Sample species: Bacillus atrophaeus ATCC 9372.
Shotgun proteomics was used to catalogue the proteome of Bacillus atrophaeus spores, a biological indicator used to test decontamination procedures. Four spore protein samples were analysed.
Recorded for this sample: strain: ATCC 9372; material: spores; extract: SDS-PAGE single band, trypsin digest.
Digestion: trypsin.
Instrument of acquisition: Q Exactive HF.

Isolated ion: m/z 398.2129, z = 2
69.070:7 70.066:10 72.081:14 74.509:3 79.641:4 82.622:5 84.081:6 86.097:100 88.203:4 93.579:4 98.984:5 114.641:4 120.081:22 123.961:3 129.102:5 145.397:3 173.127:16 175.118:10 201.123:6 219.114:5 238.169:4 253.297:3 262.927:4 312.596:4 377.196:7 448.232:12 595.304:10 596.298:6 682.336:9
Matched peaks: 175.118 y1 +R; 377.196 y3 +MA; 448.232 y4 +A; 595.304 y5 +F; 682.336 y6 +S; 201.123 b2 +IS; 173.127 a2; 219.114 internal FA; 86.097 L/I immonium; 120.081 F immonium
Leading candidate: ISFAMAR [0.99]
Formula: C35H58N10O9S
Monoisotopic mass: 794.4109 Da
Precursor error: +0.4 ppm
Explained intensity: 67%
Bonds covered: 5 of 6
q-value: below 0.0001
Protein: Amino acid transporter (BATR1942_16745, A0ABM5M2C7)
Protein positions: 325-331
Taxon: Bacillus atrophaeus
Precursor neutral mass: 794.411 Da